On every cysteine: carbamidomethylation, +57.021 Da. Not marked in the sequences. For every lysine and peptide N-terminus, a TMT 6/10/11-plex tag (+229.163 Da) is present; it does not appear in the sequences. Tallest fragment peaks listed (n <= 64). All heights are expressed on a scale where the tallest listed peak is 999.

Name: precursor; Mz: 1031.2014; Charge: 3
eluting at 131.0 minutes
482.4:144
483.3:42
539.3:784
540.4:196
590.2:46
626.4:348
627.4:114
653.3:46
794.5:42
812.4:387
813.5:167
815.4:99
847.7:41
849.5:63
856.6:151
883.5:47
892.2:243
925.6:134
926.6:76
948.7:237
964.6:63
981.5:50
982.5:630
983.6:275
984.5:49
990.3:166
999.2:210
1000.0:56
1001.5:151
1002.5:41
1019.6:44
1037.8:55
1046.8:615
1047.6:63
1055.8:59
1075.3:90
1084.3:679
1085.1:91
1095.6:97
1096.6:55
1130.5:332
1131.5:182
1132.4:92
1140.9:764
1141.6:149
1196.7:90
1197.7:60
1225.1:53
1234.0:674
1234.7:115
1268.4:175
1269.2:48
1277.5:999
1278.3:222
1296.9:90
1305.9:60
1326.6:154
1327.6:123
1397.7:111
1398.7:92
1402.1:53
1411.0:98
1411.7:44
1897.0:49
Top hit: ASSDGPAGEEPVAGQEALTLGLWSGPLPR
P(correct): 99%
Alternative assignments: none in contention
Theoretical neutral mass: 3090.5825 Da
Mass error: -0.0 ppm
Explained intensity: 83%
From protein: Ribonucleases P/MRP protein subunit POP1 (POP1, Q99575)
Precursor neutral mass: 3090.582 Da
Stretches of unproven order: A1-D4, G5-A7, G8-E9, P11-V12, G14-E16, P26-L27, P28-R29
Assigned peaks:
482.4:144 "y4"
483.3:42 "y4 M+1"
539.3:784 "y5"
540.4:196 "y5 M+1"
590.2:46 "b4"
626.4:348 "y6"
627.4:114 "y6 M+1"
653.3:46 "?"
794.5:42 "y7-18"
812.4:387 "y7"
813.5:167 "y7 M+1"
815.4:99 "b7"
847.7:41 "?"
849.5:63 "?"
856.6:151 "b16(2+)"
883.5:47 "?"
892.2:243 "b17(2+)"
925.6:134 "y8"
926.6:76 "y8 M+1"
948.7:237 "b18(2+)"
964.6:63 "y9-18"
981.5:50 "y19(2+)"
982.5:630 "y9"
983.6:275 "y9 M+1"
984.5:49 "?"
990.3:166 "b19-18(2+)"
999.2:210 "b19(2+)"
1000.0:56 "?"
1001.5:151 "b9"
1002.5:41 "b9 M+1"
1019.6:44 "?"
1037.8:55 "?"
1046.8:615 "?"
1047.6:63 "?"
1055.8:59 "b20(2+)"
1075.3:90 "b21-18(2+)"
1084.3:679 "b21(2+)"
1085.1:91 "?"
1095.6:97 "y10"
1096.6:55 "y10 M+1"
1130.5:332 "b10"
1131.5:182 "b10 M+1"
1132.4:92 "?"
1140.9:764 "b22(2+)"
1141.6:149 "?"
1196.7:90 "y11"
1197.7:60 "y11 M+1"
1225.1:53 "?"
1234.0:674 "b23(2+)"
1234.7:115 "?"
1268.4:175 "b24-18(2+)"
1269.2:48 "?"
1277.5:999 "b24(2+)"
1278.3:222 "?"
1296.9:90 "b25-18(2+)"
1305.9:60 "b25(2+)"
1326.6:154 "b12"
1327.6:123 "b12 M+1"
1397.7:111 "b13"
1398.7:92 "b13 M+1"
1402.1:53 "?"
1411.0:98 "b27(2+)"
1411.7:44 "?"
1897.0:49 "?"

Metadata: This sample is of Homo sapiens origin. Recorded for this sample: fraction: 2. The protein sample was treated with trypsin for digestion. Instrument and fragmentation method: Orbitrap Fusion Lumos, CID. Fragment masses are of low resolution, good to about 0.5 m/z.